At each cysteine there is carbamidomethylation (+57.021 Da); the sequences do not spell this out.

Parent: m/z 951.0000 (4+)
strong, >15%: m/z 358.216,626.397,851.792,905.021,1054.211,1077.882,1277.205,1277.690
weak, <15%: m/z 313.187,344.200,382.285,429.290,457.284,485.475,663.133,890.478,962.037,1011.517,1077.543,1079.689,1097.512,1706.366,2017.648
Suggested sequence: LIMVLAGASEFDPQYN[+0.9840]KDATSRPTDNILIPQLIR (confidence 0.45) or LIMVLAGASEFDPQ[+0.9840]YNKDATSRPTDNILIPQLIR (confidence 0.25) or LIMVLAGASEFDPQYNKDATSRPTDN[+0.9840]ILIPQLIR (confidence 0.10) or LIMVLAGASEFDPQYNKDATSRPTDNILIPQLIR via the M+1 peak (confidence 0.05)
Protein: Translocation protein SEC63 homolog (SEC63, Q9UGP8); Location: 246-279; Species: Homo sapiens; Precursor neutral mass: 3799.971 Da
Peak annotations for the first candidate: y5 = 626.397, y9 = 1079.689, y17(2+) = 962.037, y22(2+) = 1277.690, y23(3+) +D = 890.478, y26(3+) +SEF = 1011.517, y28(3+) +GA = 1054.211, y29(3+) +A = 1077.882, b3 +LIM = 358.216, b4 +V = 457.284, a4 = 429.290, internal LAGA = 313.187, internal IMV = 344.200

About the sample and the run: The biological source of the sample is Homo sapiens. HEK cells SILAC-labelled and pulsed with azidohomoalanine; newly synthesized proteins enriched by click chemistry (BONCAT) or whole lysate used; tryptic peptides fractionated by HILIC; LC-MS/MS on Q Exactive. Experimental condition: material: cultured cells; fraction: HILIC fraction 13. Digested with trypsin. Precursors were fragmented using HCD.